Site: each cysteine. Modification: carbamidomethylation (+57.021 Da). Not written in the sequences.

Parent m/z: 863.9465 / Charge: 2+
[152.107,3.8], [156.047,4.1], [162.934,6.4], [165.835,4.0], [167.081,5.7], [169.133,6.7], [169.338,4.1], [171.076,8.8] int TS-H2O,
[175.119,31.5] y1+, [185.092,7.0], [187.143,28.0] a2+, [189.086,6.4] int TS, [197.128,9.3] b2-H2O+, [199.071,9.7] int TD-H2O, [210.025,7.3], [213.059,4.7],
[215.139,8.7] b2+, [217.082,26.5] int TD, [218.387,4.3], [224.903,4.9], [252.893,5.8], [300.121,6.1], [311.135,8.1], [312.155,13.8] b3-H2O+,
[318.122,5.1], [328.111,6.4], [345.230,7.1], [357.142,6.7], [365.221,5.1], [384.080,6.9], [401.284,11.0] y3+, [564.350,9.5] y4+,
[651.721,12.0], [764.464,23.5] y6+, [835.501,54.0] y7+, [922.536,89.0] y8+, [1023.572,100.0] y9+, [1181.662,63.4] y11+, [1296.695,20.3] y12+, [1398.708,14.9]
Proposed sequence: LTDTDGTTSASLYLIR, 0.99
Modifications: none
Chemical formula: C74H123N19O28
Cleavages seen: 10 of 15
Order not fixed by the main ion series: L1-T2, D3-T4, G6-T7, S11-L12

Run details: Conditions of this sample: organism: Carassius carassius. Peptides were generated by digestion with trypsin. Acquisition instrument: Q Exactive.